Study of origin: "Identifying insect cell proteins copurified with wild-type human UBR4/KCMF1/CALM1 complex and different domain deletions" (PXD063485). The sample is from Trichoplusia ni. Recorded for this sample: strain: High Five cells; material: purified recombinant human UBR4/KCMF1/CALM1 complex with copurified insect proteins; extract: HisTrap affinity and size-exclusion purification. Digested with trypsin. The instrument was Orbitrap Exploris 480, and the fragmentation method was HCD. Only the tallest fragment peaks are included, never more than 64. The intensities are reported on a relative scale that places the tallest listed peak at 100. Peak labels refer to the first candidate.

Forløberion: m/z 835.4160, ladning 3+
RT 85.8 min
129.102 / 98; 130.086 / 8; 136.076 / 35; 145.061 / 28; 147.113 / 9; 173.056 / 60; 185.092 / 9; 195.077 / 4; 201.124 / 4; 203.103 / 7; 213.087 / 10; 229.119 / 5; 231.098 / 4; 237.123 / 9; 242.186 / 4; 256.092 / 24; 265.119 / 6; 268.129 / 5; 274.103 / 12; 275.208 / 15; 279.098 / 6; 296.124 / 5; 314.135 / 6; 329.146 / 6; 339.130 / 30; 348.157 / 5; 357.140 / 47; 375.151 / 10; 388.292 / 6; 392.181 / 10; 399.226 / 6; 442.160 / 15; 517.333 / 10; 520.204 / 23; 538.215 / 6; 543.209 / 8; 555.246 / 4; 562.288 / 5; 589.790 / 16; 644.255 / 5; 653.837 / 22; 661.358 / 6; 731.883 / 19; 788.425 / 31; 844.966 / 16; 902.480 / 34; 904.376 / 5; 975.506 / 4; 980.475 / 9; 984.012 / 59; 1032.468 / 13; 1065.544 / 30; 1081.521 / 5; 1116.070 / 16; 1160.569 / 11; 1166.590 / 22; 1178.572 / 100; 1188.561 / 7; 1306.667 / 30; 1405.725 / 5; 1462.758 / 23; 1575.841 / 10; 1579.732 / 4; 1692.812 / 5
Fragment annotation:
m/z 129.102: y1-H2O
m/z 130.086: y1-NH3
m/z 136.076: imm(Y)
m/z 145.061: a1
m/z 147.113: y1
m/z 173.056: b1
m/z 185.092: int(TT-H2O)
m/z 201.124: int(DI-CO)
m/z 203.103: int(TT)
m/z 229.119: int(DI)
m/z 237.123: int(TY-CO)
m/z 242.186: int(LK)
m/z 256.092: b2-H2O
m/z 265.119: int(TY)
m/z 274.103: b2
m/z 275.208: y2
m/z 279.098: int(YD)
m/z 357.140: b3-H2O
m/z 375.151: b3
m/z 388.292: y3
m/z 392.181: int(YDI)
m/z 399.226: int(DILG)
m/z 442.160: int(YYD)
m/z 517.333: y4
m/z 520.204: b4-H2O
m/z 538.215: b4
m/z 543.209: int(TYYD)
m/z 555.246: int(YYDI)
m/z 589.790: y10²⁺
m/z 653.837: y11²⁺
m/z 731.883: y13²⁺
m/z 788.425: y14²⁺
m/z 844.966: y15²⁺
m/z 902.480: y16²⁺
m/z 975.506: y17-NH3²⁺
m/z 980.475: y8
m/z 984.012: y17²⁺
m/z 1065.544: y18²⁺
m/z 1081.521: y9
m/z 1116.070: y19²⁺
m/z 1160.569: y10-H2O
m/z 1166.590: y20²⁺
m/z 1178.572: y10
m/z 1306.667: y11
m/z 1405.725: y12
m/z 1462.758: y13
m/z 1575.841: y14
Top candidate: [Carbamyl]-ETTYYDILGVKPTC[Carbamidomethyl]TSDELKK - probable, 90%
Formula: C109H174N26O39S; Order not shown by the fragments: C14-D17